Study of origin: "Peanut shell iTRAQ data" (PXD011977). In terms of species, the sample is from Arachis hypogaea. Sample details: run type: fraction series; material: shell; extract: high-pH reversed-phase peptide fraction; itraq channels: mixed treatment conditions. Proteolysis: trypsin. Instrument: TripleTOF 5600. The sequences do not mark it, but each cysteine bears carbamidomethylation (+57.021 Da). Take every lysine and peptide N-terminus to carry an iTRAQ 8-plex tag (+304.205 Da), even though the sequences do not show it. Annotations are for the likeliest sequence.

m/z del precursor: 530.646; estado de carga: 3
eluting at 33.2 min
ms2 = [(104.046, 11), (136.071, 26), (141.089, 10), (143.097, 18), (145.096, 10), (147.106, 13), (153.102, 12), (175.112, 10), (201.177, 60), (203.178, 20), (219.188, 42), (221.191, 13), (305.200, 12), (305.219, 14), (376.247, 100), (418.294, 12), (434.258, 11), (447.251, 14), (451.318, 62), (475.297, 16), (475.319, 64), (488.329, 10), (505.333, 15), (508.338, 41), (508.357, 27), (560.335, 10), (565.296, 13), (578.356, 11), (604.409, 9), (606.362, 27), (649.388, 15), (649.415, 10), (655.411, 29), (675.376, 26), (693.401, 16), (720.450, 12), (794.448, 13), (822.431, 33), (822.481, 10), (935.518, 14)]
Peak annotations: [(451.318, "y1 +K"), (508.338, "y2 +G"), (655.411, "y3 +F"), (376.247, "b1 +A"), (475.319, "b2 +V"), (606.362, "b3 +M"), (693.401, "b4 +S"), (822.431, "b5 +E"), (935.518, "b6 +L"), (675.376, "b4-18"), (578.356, "a3")]
Ranking:
  AVMSELFGK (very strong)
Chemical formula: C58[13C]14H120N16[15N]2O19S; Bonds covered: 8 of 8; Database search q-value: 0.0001; Order taken from the database: none